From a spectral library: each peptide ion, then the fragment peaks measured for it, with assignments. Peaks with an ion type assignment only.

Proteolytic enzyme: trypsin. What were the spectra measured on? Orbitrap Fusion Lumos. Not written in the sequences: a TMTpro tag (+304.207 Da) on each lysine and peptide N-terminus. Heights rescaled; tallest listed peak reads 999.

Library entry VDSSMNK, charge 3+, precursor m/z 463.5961
246.091 [28] <MN internal>
283.187 [23] <y2 2+>
305.216 [324] <whole tag>
376.291 [94] <a1>
404.285 [412] <b1>
451.322 [674] <y1>
519.312 [609] <b2>
548.338 [258] <y2-NH3>
565.365 [999] <y2>
578.349 [75] <a3>
588.333 [299] <b3-H2O>
606.344 [571] <b3>
665.380 [339] <a4>
675.365 [652] <b4-H2O>
693.376 [942] <b4>
696.406 [82] <y3>
796.419 [46] <a5>
806.407 [38] <b5-H2O>
824.414 [48] <b5>
Match confidence: 0.98

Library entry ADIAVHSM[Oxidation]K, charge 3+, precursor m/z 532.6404
110.071 [425] <imm(H)>
305.214 [260] <whole tag>
411.726 [215] <y4 2+>
451.321 [215] <y1>
456.268 [115] <b6 2+>
491.278 [389] <b2>
499.780 [106] <b7 2+>
598.353 [98] <y2>
604.363 [363] <b3>
621.389 [479] <y3-CH4SO>
675.399 [999] <b4>
685.390 [201] <y3>
758.446 [164] <y4-CH4SO>
774.466 [729] <b5>
911.538 [91] <b6>
Match confidence: 0.99

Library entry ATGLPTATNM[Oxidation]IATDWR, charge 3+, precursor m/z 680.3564
305.215 [89] <whole tag>
344.171 [36] <y2-NH3>
361.198 [775] <y2>
371.193 [42] <PTAT internal>
376.252 [96] <b1>
476.222 [31] <y3>
477.298 [63] <b2>
516.311 [51] <b3-H2O>
534.320 [510] <b3>
577.272 [97] <y4>
619.412 [261] <a4>
647.404 [999] <b4>
648.309 [347] <y5>
761.390 [155] <y6>
827.496 [35] <b6-H2O>
844.429 [84] <y7-CH4SO>
845.510 [69] <b6>
958.472 [55] <y8-CH4SO>
1022.474 [41] <y8>
1059.519 [69] <y9-CH4SO>
Match confidence: 0.99

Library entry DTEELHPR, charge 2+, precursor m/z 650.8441
110.071 [204] <imm(H)>
175.118 [88] <y1>
255.145 [285] <y2-NH3>
272.171 [489] <y2>
380.193 [41] <ELH internal>
392.204 [117] <y3-NH3>
409.230 [164] <y3>
420.241 [267] <b1>
515.262 [129] <b6 2+>
522.313 [514] <y4>
634.329 [62] <y5-NH3>
641.837 [135] <prec-H2O 2+>
642.332 [344] <prec-NH3 2+>
751.375 [131] <a4>
779.375 [581] <b4>
881.446 [999] <y7>
892.458 [643] <b5>
1029.516 [232] <b6>
Match confidence: 0.99

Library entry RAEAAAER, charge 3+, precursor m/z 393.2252
175.119 [999] <y1>
201.087 [147] <AE internal>
231.161 [201] <b1 2+>
272.124 [60] <AEA internal>
287.135 [109] <y2-NH3>
331.200 [206] <b3 2+>
375.198 [284] <y3>
402.238 [524] <b5 2+>
437.758 [398] <b6 2+>
446.235 [514] <y4>
515.326 [319] <b2-NH3>
517.273 [788] <y5>
628.305 [127] <y6-H2O>
644.369 [233] <b3-NH3>
646.312 [306] <y6>
699.343 [48] <y7-H2O>
715.400 [82] <b4-NH3>
717.351 [854] <y7>
803.469 [80] <b5>
Match confidence: 0.99

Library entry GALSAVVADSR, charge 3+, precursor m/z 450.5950
158.092 [54] <y1-NH3>
175.119 [77] <y1>
244.140 [22] <y2-H2O>
245.124 [72] <y2-NH3>
258.145 [17] <SAV internal>
262.150 [999] <y2>
305.216 [30] <whole tag>
360.150 [47] <y3-NH3>
362.235 [122] <b1>
373.173 [12] <VADS internal>
377.177 [181] <y3>
405.278 [92] <a2>
431.186 [42] <y4-NH3>
433.273 [666] <b2>
448.214 [542] <y4>
518.361 [68] <a3>
530.257 [31] <y5-NH3>
546.356 [359] <b3>
547.282 [751] <y5>
605.394 [57] <a4>
615.378 [566] <b4-H2O>
633.388 [479] <b4>
646.351 [265] <y6>
676.431 [93] <a5>
686.415 [219] <b5-H2O>
704.425 [589] <b5>
717.387 [111] <y7>
775.500 [19] <a6>
786.410 [10] <y8-H2O>
803.492 [111] <b6>
804.421 [74] <y8>
Match confidence: 0.99